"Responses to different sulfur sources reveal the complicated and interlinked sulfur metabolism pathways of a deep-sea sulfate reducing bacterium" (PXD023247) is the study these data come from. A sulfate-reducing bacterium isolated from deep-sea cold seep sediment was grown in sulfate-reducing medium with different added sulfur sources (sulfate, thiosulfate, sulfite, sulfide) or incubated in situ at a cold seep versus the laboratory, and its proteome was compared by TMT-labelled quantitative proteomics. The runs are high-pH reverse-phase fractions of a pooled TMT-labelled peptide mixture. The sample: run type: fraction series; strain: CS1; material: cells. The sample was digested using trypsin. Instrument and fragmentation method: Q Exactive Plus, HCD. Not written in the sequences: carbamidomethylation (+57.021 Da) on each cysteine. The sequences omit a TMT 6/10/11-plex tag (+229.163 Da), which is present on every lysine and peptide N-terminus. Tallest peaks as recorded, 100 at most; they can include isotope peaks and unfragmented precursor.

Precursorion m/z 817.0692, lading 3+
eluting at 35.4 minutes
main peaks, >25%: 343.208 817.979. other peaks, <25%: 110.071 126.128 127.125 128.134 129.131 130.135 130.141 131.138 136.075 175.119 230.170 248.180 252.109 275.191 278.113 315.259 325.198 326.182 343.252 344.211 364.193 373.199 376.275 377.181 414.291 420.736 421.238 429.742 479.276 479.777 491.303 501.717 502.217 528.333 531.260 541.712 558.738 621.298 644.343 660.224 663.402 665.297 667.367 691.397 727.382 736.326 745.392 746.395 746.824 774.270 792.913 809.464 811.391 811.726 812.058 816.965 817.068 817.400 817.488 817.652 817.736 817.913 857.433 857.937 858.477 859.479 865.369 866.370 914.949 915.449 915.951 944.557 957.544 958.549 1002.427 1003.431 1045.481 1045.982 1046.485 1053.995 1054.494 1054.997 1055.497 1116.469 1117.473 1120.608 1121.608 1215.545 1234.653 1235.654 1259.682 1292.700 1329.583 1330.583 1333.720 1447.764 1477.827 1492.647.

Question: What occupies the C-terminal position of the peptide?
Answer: R, that is, arginine.

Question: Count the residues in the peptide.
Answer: 19 residues.

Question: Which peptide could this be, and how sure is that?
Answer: {"GEDLTIVYNVNHEDYDPAR": 0.99}

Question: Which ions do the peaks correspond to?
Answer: 110.071 -> immonium H, 126.128 -> reporter, 127.125 -> reporter, 128.134 -> reporter, 129.131 -> reporter, 130.135 -> reporter, 130.141 -> reporter, 131.138 -> reporter, 136.075 -> immonium Y, 175.119 -> y1+, 230.170 -> intact tag, 252.109 -> int NH, 278.113 -> int YN, 325.198 -> y3-H2O+, 326.182 -> y3-NH3+, 343.208 -> y3+, 344.211 -> y3+ M+1, 377.181 -> int VYN, 501.717 -> y8++, 502.217 -> y8++ M+1, 531.260 -> b3+, 558.738 -> y9++, 621.298 -> y5+, 644.343 -> b4+, 665.297 -> y11++, 727.382 -> b5-H2O+, 736.326 -> y6+, 745.392 -> b5+, 746.395 -> b5+ M+1, 746.824 -> y12++, 792.913 -> b12++, 811.391 -> p-NH3+++, 811.726 -> p-NH3+++ M+1, 812.058 -> p-NH3+++ M+2, 817.068 -> p+++, 817.400 -> p+++ M+1, 817.736 -> p+++ M+2, 857.433 -> b13++, 857.937 -> b13++ M+1, 858.477 -> b6+, 859.479 -> b6+ M+1, 865.369 -> y7+, 866.370 -> y7+ M+1, 914.949 -> b14++, 915.449 -> b14++ M+1, 915.951 -> b14++ M+2, 957.544 -> b7+, 958.549 -> b7+ M+1, 1002.427 -> y8+, 1003.431 -> y8+ M+1, 1045.481 -> b16-NH3++, 1045.982 -> b16-NH3++ M+1, 1046.485 -> b16-NH3++ M+2, 1053.995 -> b16++, 1054.494 -> b16++ M+1, 1054.997 -> b16++ M+2, 1055.497 -> b16++ M+3, 1116.469 -> y9+, 1117.473 -> y9+ M+1, 1120.608 -> b8+, 1121.608 -> b8+ M+1, 1215.545 -> y10+, 1234.653 -> b9+, 1235.654 -> b9+ M+1, 1329.583 -> y11+, 1330.583 -> y11+ M+1, 1333.720 -> b10+, 1447.764 -> b11+, 1492.647 -> y12+

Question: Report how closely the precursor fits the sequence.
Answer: By calculation the m/z is 817.0660, which means an error of +4.0 ppm.

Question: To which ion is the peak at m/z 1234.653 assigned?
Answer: For m/z 1234.653, the assignment is b9+: the first 9 residues (GEDLTIVYN), charge 1+.

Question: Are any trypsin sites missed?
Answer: None were missed.

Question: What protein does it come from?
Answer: Glyceraldehyde-3-phosphate dehydrogenase (gap, A0A6P1ZG86), residues 125 to 143.